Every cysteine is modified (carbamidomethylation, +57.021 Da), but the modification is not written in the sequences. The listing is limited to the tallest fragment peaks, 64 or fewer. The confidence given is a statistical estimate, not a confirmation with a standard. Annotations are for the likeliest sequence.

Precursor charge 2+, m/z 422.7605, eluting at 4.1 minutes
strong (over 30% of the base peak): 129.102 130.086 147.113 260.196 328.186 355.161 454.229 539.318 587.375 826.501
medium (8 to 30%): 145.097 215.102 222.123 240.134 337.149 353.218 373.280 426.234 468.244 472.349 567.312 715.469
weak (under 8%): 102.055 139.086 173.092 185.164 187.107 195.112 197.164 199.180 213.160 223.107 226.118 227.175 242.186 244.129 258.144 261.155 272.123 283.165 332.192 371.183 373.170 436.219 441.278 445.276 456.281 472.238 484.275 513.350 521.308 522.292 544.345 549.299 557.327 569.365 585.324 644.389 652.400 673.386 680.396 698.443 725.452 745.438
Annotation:
a1	102.055
y1-H2O	129.102
y1-NH3	130.086
y1	147.113
internal VL-CO	185.164
internal DV-CO	187.107
internal LI-CO	199.180
internal VL	213.160
internal DV	215.102
internal LI	227.175
b2-H2O	240.134
y2-H2O	242.186
internal KD	244.129
b2	258.144
y2	260.196
internal DVL	328.186
b3-H2O	355.161
b3	373.170
y3	373.280
b4-H2O	454.229
internal KDVL	456.281
b4	472.238
y4	472.349
a5	557.327
b5-H2O	567.312
y5-H2O	569.365
b5	585.324
y5	587.375
b6-H2O	680.396
y6-NH3	698.443
y6	715.469
Ranking:
  EKDVLIK (99%)
PTMs: none | Calculated monoisotopic mass: 843.5066 Da | Precursor mass error: -0.1 ppm | Cleavages seen: 6 of 6 | Observed mass: 843.506 Da

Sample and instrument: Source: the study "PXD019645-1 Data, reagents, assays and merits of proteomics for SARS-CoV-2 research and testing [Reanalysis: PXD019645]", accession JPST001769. Protease for the digest: trypsin. Instrument = Orbitrap Fusion Lumos.